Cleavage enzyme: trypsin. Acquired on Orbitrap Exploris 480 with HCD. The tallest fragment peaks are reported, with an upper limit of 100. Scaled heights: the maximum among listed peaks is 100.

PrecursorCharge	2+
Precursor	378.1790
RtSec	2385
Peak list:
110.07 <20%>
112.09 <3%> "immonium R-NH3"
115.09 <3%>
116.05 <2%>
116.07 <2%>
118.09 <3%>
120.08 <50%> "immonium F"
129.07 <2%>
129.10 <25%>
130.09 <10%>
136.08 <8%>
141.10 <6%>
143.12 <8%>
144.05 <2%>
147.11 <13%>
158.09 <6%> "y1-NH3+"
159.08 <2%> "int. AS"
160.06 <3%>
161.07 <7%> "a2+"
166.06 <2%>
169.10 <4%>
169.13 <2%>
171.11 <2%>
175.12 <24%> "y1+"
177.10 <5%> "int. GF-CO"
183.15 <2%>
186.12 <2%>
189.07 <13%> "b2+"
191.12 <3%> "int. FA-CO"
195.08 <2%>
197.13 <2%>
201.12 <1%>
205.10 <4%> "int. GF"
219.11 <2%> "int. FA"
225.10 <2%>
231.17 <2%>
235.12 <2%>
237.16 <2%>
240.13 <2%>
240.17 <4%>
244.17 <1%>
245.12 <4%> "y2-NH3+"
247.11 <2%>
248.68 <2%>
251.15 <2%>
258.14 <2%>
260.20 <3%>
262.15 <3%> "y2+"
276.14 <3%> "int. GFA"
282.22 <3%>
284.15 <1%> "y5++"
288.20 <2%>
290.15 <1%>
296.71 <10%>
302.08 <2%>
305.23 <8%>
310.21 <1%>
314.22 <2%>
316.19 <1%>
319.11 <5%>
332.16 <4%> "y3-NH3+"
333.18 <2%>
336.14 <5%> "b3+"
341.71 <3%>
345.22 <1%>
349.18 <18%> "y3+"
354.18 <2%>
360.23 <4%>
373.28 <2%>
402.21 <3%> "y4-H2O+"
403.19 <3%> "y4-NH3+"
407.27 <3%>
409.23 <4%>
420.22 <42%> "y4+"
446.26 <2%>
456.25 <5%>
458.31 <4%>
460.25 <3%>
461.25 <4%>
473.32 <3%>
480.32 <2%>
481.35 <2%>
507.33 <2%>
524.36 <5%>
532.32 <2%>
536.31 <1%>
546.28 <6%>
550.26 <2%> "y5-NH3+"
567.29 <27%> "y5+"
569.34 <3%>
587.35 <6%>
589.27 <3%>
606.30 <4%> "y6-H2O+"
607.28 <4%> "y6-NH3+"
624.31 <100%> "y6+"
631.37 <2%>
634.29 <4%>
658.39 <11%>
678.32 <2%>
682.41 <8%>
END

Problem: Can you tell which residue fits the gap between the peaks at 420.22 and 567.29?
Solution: The two peaks differ by 147.07; this matches phenylalanine (F), residue mass 147.07.

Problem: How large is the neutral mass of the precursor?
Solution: In daltons, 754.343, from (m/z − 1.00728) × 2.

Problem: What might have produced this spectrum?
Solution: MGFASSR, 99%

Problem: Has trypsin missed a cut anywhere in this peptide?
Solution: Missed sites: 0.

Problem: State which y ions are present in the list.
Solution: y1, y2, y3, y4, y5 and y6.